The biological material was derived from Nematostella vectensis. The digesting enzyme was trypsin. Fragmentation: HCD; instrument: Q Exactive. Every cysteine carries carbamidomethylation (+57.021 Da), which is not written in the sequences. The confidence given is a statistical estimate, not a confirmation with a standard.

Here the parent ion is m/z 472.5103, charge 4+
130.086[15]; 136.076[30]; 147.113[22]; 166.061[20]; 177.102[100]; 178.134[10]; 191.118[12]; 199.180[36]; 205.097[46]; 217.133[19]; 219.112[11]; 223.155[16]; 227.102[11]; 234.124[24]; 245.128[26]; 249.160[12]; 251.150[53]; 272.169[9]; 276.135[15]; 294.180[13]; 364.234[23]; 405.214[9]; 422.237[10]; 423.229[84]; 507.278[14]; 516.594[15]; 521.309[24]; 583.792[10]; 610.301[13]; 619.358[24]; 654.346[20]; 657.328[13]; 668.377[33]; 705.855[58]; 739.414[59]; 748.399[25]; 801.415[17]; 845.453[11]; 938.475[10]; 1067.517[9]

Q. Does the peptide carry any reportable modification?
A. Nope.

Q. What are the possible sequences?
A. IILHPFVEHFFSTTAK
Confidence: high, 99%
Alternative assignments: n/a

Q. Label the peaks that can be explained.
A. 130.086 [y1-NH3+], 147.113 [y1+], 199.180 [a2+], 364.234 [int(ILH)], 507.278 [y5+], 516.594 [y13+++], 583.792 [y10++], 610.301 [int(PFVEH)], 654.346 [y6+], 657.328 [y11++], 705.855 [y12++], 801.415 [y7+], 938.475 [y8+], 1067.517 [y9+]

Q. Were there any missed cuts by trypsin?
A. There are none.

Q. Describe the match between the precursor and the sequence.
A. The expected m/z is 472.5095, making the error +1.6 ppm.

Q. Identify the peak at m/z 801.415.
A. Peak at m/z 801.415, assigned y7+: the last 7 residues (FFSTTAK), charge 1+.